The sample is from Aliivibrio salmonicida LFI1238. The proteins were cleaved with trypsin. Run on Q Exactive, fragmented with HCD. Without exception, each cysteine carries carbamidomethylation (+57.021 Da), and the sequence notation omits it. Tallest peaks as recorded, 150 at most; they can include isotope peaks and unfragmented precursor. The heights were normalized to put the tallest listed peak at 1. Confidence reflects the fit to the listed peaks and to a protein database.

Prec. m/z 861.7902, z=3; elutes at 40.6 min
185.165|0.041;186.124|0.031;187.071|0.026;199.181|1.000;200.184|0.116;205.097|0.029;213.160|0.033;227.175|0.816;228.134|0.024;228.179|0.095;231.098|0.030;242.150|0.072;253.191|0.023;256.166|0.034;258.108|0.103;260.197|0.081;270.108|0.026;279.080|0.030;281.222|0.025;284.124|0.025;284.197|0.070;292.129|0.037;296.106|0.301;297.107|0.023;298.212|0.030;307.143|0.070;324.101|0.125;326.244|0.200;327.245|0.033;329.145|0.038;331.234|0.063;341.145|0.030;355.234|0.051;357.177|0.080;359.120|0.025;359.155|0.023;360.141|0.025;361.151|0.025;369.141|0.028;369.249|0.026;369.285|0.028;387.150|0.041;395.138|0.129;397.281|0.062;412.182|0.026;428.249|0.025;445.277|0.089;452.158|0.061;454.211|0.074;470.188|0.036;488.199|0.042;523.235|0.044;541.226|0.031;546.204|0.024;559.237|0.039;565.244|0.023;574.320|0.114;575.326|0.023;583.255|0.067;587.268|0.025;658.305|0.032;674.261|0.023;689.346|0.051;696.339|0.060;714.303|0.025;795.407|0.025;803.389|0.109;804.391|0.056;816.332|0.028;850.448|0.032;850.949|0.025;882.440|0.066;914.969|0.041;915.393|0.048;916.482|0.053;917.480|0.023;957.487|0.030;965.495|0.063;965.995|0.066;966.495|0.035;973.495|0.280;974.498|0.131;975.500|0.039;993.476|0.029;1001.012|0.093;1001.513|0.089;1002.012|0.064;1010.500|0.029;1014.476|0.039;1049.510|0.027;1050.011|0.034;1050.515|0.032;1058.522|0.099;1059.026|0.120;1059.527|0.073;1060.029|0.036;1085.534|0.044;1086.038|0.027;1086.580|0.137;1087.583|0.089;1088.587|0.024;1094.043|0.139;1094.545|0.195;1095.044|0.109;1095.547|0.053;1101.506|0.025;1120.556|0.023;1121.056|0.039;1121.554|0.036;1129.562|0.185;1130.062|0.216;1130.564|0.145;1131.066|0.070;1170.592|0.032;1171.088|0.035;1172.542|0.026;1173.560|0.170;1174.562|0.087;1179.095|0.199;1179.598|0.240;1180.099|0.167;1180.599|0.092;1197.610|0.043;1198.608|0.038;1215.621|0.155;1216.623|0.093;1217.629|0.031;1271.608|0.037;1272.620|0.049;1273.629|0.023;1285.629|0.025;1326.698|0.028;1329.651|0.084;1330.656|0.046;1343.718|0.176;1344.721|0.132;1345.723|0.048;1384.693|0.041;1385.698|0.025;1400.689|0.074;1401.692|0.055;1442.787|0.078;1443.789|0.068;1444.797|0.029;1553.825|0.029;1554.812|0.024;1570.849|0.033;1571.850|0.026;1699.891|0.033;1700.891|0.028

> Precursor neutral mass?
That works out to 2582.349 Da: (m/z − 1.00728) × 3.

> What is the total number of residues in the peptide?
24 residues in total.

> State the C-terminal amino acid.
K, lysine.

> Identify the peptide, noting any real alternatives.
1. LIVAADATEEQVKELGLNDENALK, confident

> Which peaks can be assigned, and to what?
185.165 int. IV-CO | 187.071 int. AD | 199.181 a2+ | 200.184 a2+ M+1 | 213.160 int. IV | 227.175 b2+ | 228.134 int. QV | 228.179 b2+ M+1 | 231.098 int. TE | 242.150 int. VAA | 258.108 int. EQ | 260.197 y2+ | 284.197 int. IVA | 326.244 b3+ | 327.245 b3+ M+1 | 329.145 int. AADA | 331.234 y3+ | 355.234 int. IVAA | 357.177 int. EQV | 359.120 int. NDE | 359.155 int. ADAT | 360.141 int. TEE | 369.141 int. EEQ-H2O | 369.285 a4+ | 387.150 int. EEQ | 397.281 b4+ | 428.249 y4-NH3+ | 445.277 y4+ | 488.199 int. TEEQ | 574.320 y5+ | 575.326 y5+ M+1 | 689.346 y6+ | 803.389 y7+ | 804.391 y7+ M+1 | 850.448 y15++ | 850.949 y15++ M+1 | 914.969 y16++ | 916.482 y8+ | 917.480 y8+ M+1 | 965.495 y17++ | 965.995 y17++ M+1 | 966.495 y17++ M+2 | 973.495 y9+ | 974.498 y9+ M+1 | 975.500 y9+ M+2 | 1001.012 y18++ | 1001.513 y18++ M+1 | 1002.012 y18++ M+2 | 1049.510 y19-H2O++ | 1050.011 y19-H2O++ M+1 | 1050.515 y19-H2O++ M+2 | 1058.522 y19++ | 1059.026 y19++ M+1 | 1059.527 y19++ M+2 | 1060.029 y19++ M+3 | 1085.534 y20-NH3++ | 1086.038 y20-NH3++ M+1 | 1086.580 y10+ | 1087.583 y10+ M+1 | 1088.587 y10+ M+2 | 1094.043 y20++ | 1094.545 y20++ M+1 | 1095.044 y20++ M+2 | 1095.547 y20++ M+3 | 1120.556 y21-H2O++ | 1121.056 y21-NH3++ | 1121.554 y21-NH3++ M+1 | 1129.562 y21++ | 1130.062 y21++ M+1 | 1130.564 y21++ M+2 | 1131.066 y21++ M+3 | 1170.592 y22-NH3++ | 1171.088 y22-NH3++ M+1 | 1179.095 y22++ | 1179.598 y22++ M+1 | 1180.099 y22++ M+2 | 1180.599 y22++ M+3 | 1197.610 y11-H2O+ | 1198.608 y11-H2O+ M+1 | 1215.621 y11+ | 1216.623 y11+ M+1 | 1217.629 y11+ M+2 | 1326.698 y12-NH3+ | 1343.718 y12+ | 1344.721 y12+ M+1 | 1345.723 y12+ M+2 | 1442.787 y13+ | 1443.789 y13+ M+1 | 1444.797 y13+ M+2 | 1553.825 y14-NH3+ | 1570.849 y14+ | 1571.850 y14+ M+1 | 1699.891 y15+ | 1700.891 y15+ M+1
Probable second peptide in the scan: CYAGVYQSVIEFCK, 2+, precursor 862.40. Ions: 307.143 y2+ | 324.101 b2+ | 395.138 b3+ | 452.158 b4+ | 454.211 y3+ | 583.255 y4+ | 696.339 y5+ | 795.407 y6+ | 882.440 y7+ | 1010.500 y8+ | 1173.560 y9+ | 1329.651 y11+ | 1400.689 y12+